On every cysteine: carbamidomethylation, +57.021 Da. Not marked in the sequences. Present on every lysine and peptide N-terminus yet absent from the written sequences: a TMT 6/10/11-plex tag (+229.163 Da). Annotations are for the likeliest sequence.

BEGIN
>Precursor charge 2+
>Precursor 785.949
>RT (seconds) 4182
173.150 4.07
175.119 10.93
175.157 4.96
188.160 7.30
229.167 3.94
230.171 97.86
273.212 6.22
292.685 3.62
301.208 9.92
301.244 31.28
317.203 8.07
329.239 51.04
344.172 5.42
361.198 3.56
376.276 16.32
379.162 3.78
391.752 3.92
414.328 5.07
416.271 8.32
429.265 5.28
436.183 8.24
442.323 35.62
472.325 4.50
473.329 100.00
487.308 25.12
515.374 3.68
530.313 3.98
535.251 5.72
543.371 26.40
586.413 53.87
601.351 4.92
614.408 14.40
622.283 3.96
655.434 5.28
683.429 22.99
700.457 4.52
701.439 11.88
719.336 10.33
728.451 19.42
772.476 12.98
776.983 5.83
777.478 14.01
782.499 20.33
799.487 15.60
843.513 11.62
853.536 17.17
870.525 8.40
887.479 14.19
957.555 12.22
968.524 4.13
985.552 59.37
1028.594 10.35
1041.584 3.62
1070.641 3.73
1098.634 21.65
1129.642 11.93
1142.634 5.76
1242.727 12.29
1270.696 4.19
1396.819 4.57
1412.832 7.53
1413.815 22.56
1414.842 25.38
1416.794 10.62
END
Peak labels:
175.12 y1 +R
361.20 y2 +W
1041.58 y9
1142.63 y10 +T
1270.70 y11 +Q
301.21 b1 +A
429.27 b2 +Q
530.31 b3 +T
601.35 b4 +A
887.48 b7 +TGQ
344.17 y2-NH3
273.21 a1
230.17 tag ion
Sequence: AQTATGQPLLWR - 0.90
PTMs: only the fixed ones | Elemental formula: C68[13C]4H116N19[15N]O19 | Backbone bonds with an ion: 7 of 11 | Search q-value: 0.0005 | Protein match: PDZ/DHR/GLGF (Synpcc7942_1394, Q31NE5) | Protein positions: 72-83 | Taxon: Synechococcus elongatus | Neutral mass: 1569.883 Da | Residues the ladder does not order: T5-Q7, P8-L10
Another precursor seems to contribute: VLTANAADLPK/2 at m/z 785.98, with y1 376.28, b2 442.32, y2 473.33, b3 543.37, y3 586.41, b4 614.41, y4 701.44, b5 728.45, y5 772.48, b6 799.49, y6 843.51, b7 870.53, y7 957.56, b8 985.55, y8 1028.59, b9 1098.63, y9 1129.64, y10 1242.73

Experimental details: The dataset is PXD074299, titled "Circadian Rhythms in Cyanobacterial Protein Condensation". The sample was prepared from Synechococcus elongatus PCC 7942 = FACHB-805. Recorded for this sample: strain: PCC 7942; time: dusk; extract: insoluble pellet fraction. Proteolysis was carried out with trypsin. Data were collected with HCD fragmentation on Orbitrap Fusion Lumos.